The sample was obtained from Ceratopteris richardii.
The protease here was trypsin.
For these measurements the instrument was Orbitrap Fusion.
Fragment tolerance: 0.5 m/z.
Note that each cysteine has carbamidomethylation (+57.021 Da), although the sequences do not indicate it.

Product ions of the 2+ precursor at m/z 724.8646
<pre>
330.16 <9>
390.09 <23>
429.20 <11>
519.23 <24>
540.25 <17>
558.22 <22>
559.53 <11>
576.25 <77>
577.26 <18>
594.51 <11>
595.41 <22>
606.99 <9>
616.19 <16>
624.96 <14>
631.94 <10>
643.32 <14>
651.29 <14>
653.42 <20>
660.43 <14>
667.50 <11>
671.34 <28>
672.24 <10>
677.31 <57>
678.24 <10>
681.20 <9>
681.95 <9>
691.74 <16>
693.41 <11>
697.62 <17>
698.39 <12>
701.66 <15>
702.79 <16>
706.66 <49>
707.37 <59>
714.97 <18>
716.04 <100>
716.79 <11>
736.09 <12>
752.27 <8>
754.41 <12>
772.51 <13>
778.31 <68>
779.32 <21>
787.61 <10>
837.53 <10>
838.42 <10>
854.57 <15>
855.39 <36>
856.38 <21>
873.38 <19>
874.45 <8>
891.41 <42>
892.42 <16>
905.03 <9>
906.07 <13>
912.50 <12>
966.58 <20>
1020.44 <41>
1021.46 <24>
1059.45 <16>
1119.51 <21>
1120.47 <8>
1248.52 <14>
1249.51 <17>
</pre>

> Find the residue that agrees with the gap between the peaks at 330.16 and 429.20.
The gap equals 99.04 and corresponds to valine (V), which has a residue mass of 99.07.

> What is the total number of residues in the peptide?
Residue count: 13.

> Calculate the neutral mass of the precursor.
The expression (m/z − 1.00728) × 2 evaluates to 1447.715 Da.

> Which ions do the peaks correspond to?
330.16 = b3 | 390.09 = y3 | 429.20 = b4 | 519.23 = y4 | 540.25 = b5-H2O | 558.22 = b5 | 576.25 = y5 | 577.26 = y5 isotope | 624.96 = y11++ | 643.32 = a6 | 671.34 = b6 | 672.24 = b6 isotope | 677.31 = y6 | 678.24 = y6 isotope | 716.04 = precursor-H2O++ | 754.41 = b7-H2O | 778.31 = y7 | 779.32 = y7 isotope | 855.39 = b8-H2O | 856.38 = b8-H2O isotope | 873.38 = b8 | 874.45 = b8 isotope | 891.41 = y8 | 892.42 = y8 isotope | 912.50 = b9-H2O | 1020.44 = y9 | 1021.46 = y9 isotope | 1059.45 = b10 | 1119.51 = y10 | 1120.47 = y10 isotope | 1248.52 = y11

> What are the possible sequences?
TVEVELTTGETNR
Probability: 99%

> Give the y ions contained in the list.
y3, y4, y5, y6, y7, y8, y9, y10 and y11.

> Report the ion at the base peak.
m/z 716.04: precursor-H2O++, the whole peptide after loss of water.